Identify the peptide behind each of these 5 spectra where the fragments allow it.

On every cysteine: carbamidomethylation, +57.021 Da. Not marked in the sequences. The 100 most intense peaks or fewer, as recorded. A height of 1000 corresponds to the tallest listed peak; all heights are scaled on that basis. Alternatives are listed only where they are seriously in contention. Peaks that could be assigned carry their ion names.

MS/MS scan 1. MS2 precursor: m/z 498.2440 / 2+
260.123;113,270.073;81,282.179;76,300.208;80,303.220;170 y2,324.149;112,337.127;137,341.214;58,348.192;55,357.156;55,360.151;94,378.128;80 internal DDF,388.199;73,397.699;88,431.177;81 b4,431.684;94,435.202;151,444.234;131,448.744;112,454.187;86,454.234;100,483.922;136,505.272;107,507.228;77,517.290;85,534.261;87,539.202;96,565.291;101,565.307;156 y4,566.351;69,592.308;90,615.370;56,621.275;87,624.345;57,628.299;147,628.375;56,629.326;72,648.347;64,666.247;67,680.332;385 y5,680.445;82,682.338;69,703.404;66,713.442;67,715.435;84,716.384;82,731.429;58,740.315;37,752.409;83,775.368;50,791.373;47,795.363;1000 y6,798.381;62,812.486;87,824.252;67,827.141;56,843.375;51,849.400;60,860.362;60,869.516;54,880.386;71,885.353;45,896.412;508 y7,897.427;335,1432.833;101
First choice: VTDDFDKR
ID confidence: medium
Other possibilities: n/a

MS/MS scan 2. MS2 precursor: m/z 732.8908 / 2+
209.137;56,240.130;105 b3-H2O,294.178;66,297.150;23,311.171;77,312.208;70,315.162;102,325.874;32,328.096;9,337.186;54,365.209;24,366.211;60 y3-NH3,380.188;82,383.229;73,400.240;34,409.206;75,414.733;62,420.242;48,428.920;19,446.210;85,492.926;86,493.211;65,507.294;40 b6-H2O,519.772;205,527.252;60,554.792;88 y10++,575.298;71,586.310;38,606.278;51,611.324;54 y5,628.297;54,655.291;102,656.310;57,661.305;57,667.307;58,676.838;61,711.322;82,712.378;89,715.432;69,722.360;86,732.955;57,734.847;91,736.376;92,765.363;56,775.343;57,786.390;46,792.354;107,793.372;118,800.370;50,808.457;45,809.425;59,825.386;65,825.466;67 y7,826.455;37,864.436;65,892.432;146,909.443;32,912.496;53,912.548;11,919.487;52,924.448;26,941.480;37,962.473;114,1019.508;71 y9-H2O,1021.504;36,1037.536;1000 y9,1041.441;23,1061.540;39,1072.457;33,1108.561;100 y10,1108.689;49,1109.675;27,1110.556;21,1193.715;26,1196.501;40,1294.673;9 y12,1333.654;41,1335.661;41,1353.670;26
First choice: IGSVAPDTINNHVK
ID confidence: low
Other possibilities: n/a

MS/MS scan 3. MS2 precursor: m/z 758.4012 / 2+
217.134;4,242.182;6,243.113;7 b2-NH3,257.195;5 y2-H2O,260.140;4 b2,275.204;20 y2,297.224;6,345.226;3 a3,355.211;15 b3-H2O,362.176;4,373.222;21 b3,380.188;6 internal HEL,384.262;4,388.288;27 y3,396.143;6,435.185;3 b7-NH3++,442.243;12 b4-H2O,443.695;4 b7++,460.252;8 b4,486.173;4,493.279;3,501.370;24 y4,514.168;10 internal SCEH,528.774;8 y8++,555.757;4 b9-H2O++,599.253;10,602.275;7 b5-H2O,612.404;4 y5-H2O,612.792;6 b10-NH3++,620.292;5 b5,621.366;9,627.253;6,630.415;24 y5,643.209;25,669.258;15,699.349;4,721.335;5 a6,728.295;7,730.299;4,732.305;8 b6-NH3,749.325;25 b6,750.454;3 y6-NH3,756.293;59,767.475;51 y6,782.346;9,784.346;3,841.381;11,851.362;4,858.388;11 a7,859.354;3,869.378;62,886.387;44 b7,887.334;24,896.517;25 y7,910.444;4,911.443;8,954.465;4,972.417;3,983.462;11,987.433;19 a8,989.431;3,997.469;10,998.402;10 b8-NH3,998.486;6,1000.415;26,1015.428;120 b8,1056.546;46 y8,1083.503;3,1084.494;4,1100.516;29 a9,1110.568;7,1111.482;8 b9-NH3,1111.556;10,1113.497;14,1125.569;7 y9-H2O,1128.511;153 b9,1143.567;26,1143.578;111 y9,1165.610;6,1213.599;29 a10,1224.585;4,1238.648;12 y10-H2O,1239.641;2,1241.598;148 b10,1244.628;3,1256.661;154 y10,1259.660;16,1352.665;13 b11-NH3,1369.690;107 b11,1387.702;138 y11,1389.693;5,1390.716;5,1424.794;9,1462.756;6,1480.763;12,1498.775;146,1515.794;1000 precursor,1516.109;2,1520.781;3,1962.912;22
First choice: KMLSCEHELLKK
ID confidence: high
Other possibilities: n/a
Modified residues: only the fixed ones
Precursor error: -4.7 ppm
Protein: Cysteine-rich secretory protein 1 (Crisp1, Q03401)
Taxon: Mus musculus

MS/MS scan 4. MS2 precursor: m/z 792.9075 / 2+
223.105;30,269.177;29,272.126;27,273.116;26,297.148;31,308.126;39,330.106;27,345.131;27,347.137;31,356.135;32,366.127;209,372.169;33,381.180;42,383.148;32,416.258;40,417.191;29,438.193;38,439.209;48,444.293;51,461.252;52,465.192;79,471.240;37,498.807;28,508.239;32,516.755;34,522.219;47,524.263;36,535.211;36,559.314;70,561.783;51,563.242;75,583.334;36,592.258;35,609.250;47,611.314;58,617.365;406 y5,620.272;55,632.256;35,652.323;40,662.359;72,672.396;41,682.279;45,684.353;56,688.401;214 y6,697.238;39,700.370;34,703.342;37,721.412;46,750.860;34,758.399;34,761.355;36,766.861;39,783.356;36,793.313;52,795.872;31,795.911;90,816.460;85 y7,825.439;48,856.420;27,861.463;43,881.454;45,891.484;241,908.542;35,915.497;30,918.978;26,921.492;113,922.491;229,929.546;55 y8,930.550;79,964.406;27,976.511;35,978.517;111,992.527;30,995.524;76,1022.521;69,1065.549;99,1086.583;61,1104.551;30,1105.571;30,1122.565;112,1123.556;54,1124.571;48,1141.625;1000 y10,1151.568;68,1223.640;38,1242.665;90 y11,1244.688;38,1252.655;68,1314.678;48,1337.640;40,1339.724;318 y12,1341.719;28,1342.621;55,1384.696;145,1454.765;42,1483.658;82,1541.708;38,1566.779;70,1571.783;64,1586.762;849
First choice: MNPTPDLQAPPYLK
ID confidence: high
Other possibilities: n/a
Modified residues: none
Precursor error: -0.8 ppm
Protein: EF-hand domain-containing family member C2 (Efhc2, Q9D485)
Taxon: Mus musculus

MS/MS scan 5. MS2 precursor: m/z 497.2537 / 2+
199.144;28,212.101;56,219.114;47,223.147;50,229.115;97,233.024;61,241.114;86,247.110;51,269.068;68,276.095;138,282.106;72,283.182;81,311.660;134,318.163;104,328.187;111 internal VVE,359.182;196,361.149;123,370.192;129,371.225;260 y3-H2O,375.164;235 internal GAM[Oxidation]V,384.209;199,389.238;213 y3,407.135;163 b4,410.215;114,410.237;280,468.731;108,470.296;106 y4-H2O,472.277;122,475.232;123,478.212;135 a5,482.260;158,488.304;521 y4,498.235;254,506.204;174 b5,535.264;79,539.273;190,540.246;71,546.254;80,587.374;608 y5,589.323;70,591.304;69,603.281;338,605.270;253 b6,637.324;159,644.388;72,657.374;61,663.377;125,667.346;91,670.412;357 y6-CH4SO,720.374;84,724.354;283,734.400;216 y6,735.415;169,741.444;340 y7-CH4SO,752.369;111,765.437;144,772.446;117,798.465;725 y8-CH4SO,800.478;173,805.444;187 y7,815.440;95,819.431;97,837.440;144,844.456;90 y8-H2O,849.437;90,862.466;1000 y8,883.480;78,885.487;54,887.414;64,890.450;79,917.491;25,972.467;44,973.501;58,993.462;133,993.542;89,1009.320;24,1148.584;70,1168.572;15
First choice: MGAM[Oxidation]VVELK
ID confidence: high
Other possibilities: n/a
Modified residues: oxidation on M4
Precursor error: -10.7 ppm
Protein: Epididymal-specific lipocalin-5 (Lcn5, A2AJB7)
Taxon: Mus musculus

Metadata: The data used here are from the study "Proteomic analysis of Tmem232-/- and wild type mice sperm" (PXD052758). Origin (species): Mus musculus. For digestion, trypsin was used. Acquisition instrument: timsTOF Pro. Note that fragments of known charge are reported as if singly charged.